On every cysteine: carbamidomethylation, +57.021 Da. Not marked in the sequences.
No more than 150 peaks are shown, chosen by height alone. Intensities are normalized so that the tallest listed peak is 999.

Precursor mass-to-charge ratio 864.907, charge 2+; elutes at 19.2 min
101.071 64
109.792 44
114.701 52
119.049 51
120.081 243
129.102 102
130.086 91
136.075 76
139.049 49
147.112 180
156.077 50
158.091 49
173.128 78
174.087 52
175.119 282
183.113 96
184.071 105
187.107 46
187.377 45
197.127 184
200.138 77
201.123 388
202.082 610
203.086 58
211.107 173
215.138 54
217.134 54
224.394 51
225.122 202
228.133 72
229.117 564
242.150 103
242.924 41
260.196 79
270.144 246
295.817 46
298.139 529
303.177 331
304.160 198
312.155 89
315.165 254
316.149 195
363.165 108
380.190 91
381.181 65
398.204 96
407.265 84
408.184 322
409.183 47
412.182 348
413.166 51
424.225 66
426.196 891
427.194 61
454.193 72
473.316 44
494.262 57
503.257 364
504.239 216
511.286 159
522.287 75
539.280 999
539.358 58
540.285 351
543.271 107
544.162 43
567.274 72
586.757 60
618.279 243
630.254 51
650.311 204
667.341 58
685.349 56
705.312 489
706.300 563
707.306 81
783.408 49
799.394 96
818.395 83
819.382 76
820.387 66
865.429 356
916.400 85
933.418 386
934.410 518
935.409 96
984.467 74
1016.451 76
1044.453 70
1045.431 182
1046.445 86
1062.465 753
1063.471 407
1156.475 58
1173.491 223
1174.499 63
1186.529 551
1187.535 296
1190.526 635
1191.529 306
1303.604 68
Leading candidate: (+27.99)-SISNISDNANYDFIK, probability 0.70; S(+27.99)ISNISDNANYDFIK, probability 0.15
Protein: Uncharacterized protein (DDB_G0293724, Q54BI8); Position in protein: 264-278; Measured neutral mass: 1727.799 Da
Peak labels under the best match: 120.08 immonium F, 129.10 y1-H2O, 130.09 y1-NH3, 136.08 immonium Y, 147.11 y1, 201.12 a2, 211.11 b2-H2O, 229.12 b2, 260.20 y2, 298.14 b3-H2O, 315.17 int(ISN), 316.15 b3, 407.27 y3, 412.18 b4-H2O, 413.17 b4-NH3, 522.29 y4, 543.27 b5, 650.31 y11 2+, 667.34 y5-H2O, 685.35 y5, 799.39 y6, 984.47 y8, 1016.45 a10, 1044.45 b10, 1186.53 y10, 1187.54 y10 iso1

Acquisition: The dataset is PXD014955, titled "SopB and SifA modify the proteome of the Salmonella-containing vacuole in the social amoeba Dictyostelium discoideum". The study's record names Dictyostelium discoideum and Salmonella enterica subsp. enterica serovar Typhimurium str. 14028S. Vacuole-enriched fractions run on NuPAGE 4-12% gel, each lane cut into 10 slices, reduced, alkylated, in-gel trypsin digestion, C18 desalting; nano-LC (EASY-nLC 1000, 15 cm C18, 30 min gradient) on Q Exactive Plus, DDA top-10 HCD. Enzymatic digestion was performed using trypsin. Fragmentation method: HCD.